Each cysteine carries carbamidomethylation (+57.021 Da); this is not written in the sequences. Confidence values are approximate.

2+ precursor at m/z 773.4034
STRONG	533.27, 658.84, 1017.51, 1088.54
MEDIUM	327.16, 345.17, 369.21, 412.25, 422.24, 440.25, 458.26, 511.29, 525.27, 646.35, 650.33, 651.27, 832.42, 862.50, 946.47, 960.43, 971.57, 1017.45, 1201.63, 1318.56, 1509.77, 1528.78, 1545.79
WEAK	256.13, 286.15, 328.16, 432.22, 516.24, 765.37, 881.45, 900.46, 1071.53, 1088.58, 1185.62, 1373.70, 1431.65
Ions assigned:
| m/z | ion |
|---|---|
| 432.22 | y(3) |
| 533.27 | y(4) |
| 646.35 | y(5) |
| 832.42 | y(6) |
| 946.47 | y(7) |
| 1017.51 | y(8) |
| 1088.54 | y(9) |
| 1201.63 | y(10) |
| 1373.70 | y(12) |
| 345.17 | b(4) |
| 458.26 | b(5) |
| 900.46 | b(9) |
| 286.15 | y(2)-17 |
| 516.24 | y(4)-17 |
| 1071.53 | y(9)-17 |
| 327.16 | b(4)-18 |
| 440.25 | b(5)-18 |
| 511.29 | b(6)-18 |
| 1545.79 | parent |
Top candidate: ATATLAANWLTEQR, probability 0.99
Mods: none
Elemental formula: C67H108N20O22
Calculated mass: 1544.7947 Da
Precursor error: -1.6 ppm
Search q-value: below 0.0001
Order not shown by the fragments: A1-T2, A3-T4, E12-R14
Probable co-eluting peptide: ILWDGPDDM[Oxidation]PLEK [z=2] - y(8) 960.43, y(9) 1017.45, y(11) 1318.56, y(12) 1431.65

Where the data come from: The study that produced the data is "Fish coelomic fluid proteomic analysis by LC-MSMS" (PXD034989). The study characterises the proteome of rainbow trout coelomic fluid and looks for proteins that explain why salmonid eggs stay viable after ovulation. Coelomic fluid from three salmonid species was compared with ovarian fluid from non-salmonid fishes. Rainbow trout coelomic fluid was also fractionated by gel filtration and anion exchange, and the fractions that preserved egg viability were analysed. The proteins had been digested by trypsin. The instrument used was timsTOF Pro.